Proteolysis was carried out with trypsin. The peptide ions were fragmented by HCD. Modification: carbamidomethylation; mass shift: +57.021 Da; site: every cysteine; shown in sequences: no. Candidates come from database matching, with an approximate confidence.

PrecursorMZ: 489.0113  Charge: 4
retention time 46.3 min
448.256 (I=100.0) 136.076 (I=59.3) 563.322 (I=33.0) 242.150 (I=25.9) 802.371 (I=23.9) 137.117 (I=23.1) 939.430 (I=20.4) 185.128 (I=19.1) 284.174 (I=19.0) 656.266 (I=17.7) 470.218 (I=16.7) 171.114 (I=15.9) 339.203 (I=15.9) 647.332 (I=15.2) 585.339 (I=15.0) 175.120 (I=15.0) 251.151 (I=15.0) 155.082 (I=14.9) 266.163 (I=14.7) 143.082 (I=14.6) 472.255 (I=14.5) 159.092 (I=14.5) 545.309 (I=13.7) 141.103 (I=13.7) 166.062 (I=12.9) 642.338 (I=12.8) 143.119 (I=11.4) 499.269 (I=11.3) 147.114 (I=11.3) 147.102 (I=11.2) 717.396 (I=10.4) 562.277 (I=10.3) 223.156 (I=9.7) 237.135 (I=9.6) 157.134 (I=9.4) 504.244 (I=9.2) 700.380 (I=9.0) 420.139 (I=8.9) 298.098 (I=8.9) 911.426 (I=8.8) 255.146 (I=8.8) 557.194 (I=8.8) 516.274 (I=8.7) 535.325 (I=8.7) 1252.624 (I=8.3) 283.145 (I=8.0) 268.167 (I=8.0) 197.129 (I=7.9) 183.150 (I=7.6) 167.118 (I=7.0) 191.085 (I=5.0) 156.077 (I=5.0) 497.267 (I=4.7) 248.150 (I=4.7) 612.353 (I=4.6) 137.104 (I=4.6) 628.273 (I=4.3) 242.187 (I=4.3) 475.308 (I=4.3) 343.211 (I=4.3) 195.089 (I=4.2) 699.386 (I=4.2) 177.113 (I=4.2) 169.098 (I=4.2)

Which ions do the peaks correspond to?
147.11: y1 +K | 284.17: y2 +H | 642.34: y5 +MQV | 802.37: y6 +C | 939.43: y7 +H | 470.22: y7++ | 562.28: y9++ +AI | 647.33: y11++ +GL | 242.19: b2 +KL | 563.32: b5 +YTG | 717.40: b7 +PG | 266.16: y2-H2O | 545.31: b5-H2O | 699.39: b7-H2O | 535.33: a5 | 242.15: internal GLA | 268.17: internal PGL | 339.20: internal PGLA | 420.14: internal CMQ | 557.19: internal HCMQ | 136.08: immonium Y

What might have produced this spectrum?
KLYTGPGLAIHCMQVHK
ID confidence: 99%